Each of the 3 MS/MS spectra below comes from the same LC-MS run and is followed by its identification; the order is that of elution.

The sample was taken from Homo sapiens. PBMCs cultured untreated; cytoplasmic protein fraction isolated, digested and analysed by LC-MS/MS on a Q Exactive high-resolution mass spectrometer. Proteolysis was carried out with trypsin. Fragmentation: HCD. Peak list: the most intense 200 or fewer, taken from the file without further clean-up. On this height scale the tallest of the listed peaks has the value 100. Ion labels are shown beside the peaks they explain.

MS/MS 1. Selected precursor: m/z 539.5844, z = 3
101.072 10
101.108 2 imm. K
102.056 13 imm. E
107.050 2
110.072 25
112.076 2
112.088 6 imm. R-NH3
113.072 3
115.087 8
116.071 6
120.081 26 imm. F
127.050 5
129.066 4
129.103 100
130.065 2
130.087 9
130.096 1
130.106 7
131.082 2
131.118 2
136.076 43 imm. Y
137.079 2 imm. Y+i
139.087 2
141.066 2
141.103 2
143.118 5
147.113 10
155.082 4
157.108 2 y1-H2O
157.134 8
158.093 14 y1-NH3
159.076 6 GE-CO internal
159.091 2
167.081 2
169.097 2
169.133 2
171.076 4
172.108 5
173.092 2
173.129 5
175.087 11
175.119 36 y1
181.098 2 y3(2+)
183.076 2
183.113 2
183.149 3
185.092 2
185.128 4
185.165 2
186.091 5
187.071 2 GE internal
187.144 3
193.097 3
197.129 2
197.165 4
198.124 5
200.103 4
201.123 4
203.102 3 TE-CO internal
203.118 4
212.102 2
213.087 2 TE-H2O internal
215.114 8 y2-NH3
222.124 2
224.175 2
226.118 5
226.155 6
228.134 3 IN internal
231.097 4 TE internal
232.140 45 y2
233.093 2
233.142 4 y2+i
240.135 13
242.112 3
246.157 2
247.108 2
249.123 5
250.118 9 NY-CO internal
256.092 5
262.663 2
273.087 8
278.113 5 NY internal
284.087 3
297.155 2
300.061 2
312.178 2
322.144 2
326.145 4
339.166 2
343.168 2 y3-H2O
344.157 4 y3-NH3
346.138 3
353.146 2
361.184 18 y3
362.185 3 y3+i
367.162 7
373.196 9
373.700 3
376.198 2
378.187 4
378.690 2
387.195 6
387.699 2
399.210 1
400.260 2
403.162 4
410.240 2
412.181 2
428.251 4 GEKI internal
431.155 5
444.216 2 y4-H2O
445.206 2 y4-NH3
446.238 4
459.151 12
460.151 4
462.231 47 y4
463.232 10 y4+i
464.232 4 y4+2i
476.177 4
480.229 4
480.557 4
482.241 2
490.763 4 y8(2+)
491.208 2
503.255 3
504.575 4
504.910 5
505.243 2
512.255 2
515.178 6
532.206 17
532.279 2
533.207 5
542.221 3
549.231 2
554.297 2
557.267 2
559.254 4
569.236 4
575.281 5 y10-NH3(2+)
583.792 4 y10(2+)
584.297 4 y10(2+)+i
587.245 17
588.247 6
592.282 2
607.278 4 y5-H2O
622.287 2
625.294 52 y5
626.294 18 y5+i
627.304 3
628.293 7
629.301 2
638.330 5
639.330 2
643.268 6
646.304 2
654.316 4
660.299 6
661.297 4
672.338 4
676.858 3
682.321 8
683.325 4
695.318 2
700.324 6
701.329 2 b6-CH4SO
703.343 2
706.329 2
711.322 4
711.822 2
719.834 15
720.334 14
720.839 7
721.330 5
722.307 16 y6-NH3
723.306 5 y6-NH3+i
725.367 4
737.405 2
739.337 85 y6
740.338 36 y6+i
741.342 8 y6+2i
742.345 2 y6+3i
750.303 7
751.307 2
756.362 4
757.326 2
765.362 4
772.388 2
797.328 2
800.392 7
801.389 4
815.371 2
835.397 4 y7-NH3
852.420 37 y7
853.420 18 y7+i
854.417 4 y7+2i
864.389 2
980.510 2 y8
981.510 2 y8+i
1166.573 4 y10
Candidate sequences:
  (ac)-M(ox)FNGEKINYTEGR 99%
Elemental formula: C69H105N19O24S

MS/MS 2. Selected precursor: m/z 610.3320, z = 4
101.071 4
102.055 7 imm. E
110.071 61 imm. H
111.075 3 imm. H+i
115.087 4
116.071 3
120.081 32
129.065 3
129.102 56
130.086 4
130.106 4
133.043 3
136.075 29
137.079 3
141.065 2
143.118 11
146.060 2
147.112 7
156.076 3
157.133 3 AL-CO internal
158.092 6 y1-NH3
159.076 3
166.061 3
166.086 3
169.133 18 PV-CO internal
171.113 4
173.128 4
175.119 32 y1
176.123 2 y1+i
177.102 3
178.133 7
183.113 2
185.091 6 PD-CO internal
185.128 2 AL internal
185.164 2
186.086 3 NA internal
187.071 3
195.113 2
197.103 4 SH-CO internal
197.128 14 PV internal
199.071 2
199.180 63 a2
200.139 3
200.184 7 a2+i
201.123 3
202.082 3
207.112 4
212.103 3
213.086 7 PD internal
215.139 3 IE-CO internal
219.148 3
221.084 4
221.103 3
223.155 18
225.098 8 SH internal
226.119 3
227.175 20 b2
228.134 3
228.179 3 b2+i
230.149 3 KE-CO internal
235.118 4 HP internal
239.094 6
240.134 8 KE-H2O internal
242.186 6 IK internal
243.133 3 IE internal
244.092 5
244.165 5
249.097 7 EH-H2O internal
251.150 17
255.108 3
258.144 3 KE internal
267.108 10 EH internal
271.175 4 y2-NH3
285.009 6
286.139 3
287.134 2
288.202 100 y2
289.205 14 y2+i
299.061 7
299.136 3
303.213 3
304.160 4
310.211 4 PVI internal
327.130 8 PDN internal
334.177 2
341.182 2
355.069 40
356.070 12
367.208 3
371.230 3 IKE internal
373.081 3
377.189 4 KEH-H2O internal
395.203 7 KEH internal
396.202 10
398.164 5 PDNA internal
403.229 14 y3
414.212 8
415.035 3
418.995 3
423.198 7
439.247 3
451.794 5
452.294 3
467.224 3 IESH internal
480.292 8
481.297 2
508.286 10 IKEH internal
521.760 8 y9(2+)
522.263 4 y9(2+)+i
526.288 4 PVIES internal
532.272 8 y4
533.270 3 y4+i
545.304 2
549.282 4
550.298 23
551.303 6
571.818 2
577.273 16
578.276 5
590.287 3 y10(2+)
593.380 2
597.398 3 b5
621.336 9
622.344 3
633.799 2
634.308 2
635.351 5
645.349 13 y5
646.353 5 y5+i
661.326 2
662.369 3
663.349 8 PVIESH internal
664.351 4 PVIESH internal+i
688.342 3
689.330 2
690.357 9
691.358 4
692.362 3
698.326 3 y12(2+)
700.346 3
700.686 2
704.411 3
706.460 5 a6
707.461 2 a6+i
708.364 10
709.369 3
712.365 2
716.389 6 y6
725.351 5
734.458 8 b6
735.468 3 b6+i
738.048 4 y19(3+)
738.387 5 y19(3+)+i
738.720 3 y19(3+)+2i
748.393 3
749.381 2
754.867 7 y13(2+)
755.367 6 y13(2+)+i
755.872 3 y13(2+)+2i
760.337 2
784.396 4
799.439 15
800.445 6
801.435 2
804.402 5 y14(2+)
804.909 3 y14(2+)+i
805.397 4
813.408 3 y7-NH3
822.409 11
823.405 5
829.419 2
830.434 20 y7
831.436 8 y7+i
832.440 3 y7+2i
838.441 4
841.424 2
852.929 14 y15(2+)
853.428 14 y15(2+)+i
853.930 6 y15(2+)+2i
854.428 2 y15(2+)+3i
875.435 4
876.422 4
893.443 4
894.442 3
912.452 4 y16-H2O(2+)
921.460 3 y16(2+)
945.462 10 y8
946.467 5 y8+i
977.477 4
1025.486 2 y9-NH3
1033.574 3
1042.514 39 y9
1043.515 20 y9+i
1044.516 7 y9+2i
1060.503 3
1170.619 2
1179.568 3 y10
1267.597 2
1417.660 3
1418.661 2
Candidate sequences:
  IIIKEHPVIESHPDNALEDLR 99%
Elemental formula: C108H176N30O34

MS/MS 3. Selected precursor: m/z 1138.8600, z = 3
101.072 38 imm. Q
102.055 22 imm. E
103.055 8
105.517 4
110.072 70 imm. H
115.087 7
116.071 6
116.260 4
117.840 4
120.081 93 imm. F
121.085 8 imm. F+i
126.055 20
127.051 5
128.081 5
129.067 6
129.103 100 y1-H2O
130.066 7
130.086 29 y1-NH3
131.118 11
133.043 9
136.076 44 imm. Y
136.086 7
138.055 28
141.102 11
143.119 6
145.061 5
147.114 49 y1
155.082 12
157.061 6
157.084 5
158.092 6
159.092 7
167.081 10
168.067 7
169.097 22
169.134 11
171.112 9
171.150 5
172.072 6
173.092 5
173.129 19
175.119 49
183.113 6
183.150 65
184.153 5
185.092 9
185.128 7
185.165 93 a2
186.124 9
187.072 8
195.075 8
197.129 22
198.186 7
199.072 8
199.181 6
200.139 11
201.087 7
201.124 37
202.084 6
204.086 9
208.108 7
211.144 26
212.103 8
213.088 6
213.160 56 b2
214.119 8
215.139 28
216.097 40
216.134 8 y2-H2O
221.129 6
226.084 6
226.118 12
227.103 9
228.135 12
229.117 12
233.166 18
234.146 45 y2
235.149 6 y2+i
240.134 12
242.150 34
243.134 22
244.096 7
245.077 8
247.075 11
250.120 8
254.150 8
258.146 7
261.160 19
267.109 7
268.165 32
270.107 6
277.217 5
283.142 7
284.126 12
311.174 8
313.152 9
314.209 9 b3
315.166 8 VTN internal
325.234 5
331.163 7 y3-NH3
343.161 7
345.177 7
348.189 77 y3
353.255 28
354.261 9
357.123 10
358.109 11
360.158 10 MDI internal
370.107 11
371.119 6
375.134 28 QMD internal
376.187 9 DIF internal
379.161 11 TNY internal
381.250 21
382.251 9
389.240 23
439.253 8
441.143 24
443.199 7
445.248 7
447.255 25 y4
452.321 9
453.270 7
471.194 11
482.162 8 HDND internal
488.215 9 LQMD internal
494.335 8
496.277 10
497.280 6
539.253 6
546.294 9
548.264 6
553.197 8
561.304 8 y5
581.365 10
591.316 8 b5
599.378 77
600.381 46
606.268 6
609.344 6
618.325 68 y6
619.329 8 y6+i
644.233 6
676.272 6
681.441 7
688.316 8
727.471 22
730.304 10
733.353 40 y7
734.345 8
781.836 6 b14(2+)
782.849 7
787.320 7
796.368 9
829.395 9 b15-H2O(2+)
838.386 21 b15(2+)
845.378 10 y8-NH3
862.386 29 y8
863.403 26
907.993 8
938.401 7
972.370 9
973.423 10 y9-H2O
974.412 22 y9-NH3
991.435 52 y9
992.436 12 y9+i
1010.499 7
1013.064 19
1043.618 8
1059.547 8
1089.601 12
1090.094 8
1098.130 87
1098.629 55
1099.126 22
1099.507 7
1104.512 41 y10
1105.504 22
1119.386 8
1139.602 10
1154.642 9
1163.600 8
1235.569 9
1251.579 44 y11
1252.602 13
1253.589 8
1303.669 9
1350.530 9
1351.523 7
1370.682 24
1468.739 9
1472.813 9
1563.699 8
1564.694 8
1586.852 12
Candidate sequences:
  IVTNYFSAHDNDANLQMDIFLEEDGNVNSK at M+1 90%
Elemental formula: C147H221N39O53S